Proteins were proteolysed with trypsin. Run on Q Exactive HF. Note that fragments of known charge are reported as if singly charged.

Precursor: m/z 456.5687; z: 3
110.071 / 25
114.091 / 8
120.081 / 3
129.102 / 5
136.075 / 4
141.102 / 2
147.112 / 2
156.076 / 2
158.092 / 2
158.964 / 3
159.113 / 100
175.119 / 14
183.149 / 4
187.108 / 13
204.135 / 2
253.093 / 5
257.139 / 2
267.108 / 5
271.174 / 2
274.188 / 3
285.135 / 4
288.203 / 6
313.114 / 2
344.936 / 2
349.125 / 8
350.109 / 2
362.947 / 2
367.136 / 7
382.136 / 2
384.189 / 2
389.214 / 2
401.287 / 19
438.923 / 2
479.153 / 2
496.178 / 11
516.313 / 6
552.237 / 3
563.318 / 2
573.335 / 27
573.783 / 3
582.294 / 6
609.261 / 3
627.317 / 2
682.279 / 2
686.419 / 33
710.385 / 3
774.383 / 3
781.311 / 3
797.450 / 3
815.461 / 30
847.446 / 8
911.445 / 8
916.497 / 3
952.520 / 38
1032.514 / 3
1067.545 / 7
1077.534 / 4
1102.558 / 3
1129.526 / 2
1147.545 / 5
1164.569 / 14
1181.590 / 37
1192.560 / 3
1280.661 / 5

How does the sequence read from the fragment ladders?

A neutral mass of 1366.684 Da follows from the precursor at m/z 456.5687 with charge 3+.

y ions, from the C-terminus, starting at water plus a proton (19.018):
y1 175.119: +156.101 = R
y2 288.203: +113.084 = L/I
y3 401.287: +113.084 = L/I
y4 516.313: +115.026 = D
y5 573.335: +57.022 = G
y6 686.419: +113.084 = L/I
y7 815.461: +129.042 = E
y8 952.520: +137.059 = H
y9 1067.545: +115.025 = D
y10 1181.590: +114.045 = N
y11 1280.661: +99.071 = V
Last y -> MH+ (whole peptide): 87.03 = S

b ions in order from the N-terminus, measured from a proton (1.007):
b2 187.108: +186.101 = a gap, perhaps S + V
b? 682.279: +495.171 = an unresolved gap

For the matched peptide, SVNDHELGDIIR, the calculated mass is 1366.684 Da. Note that the steps do not separate L from I.

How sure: secure, 99%
Marked peaks:
110.071 → imm. H
158.092 → y1-17
159.113 → a2
175.119 → y1
187.108 → b2
253.093 → int. DH
267.108 → int. HE
271.174 → y2-17
288.203 → y2
367.136 → int. NDH
382.136 → int. DHE
401.287 → y3
496.178 → int. NDHE
516.313 → y4
573.335 → y5
582.294 → y10-18(2+)
682.279 → b6
686.419 → y6
797.450 → y7-18
815.461 → y7
952.520 → y8
1067.545 → y9
1164.569 → y10-17
1181.590 → y10
1280.661 → y11